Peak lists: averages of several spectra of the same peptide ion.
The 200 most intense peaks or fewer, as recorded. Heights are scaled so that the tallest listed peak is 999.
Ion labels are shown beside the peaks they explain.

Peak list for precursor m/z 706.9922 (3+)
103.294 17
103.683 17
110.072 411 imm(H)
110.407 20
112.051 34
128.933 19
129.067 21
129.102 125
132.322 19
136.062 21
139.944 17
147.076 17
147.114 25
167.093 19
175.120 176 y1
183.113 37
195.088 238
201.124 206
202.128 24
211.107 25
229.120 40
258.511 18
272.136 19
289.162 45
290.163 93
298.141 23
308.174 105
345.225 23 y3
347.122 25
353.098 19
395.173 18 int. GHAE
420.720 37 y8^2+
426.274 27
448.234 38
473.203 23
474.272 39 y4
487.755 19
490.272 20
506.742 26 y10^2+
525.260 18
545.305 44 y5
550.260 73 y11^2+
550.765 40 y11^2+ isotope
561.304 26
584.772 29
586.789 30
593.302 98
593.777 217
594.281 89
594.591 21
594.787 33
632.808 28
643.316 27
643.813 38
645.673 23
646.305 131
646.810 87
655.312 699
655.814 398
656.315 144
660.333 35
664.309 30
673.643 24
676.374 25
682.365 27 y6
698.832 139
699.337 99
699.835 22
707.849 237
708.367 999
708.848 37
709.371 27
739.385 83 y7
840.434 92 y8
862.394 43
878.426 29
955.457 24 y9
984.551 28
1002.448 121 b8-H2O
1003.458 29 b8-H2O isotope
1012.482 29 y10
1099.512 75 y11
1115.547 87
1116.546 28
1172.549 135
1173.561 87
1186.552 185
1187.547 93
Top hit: NPTYREVC[Carbamidomethyl]SGDTGHAEAVR, 99%
PTMs: carbamidomethylation on C8; Explained intensity: 19%; From protein: Peptide methionine sulfoxide reductase MsrA (msrA, P0A744)

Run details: In terms of species, the sample is from Escherichia coli. The fragments were produced by HCD.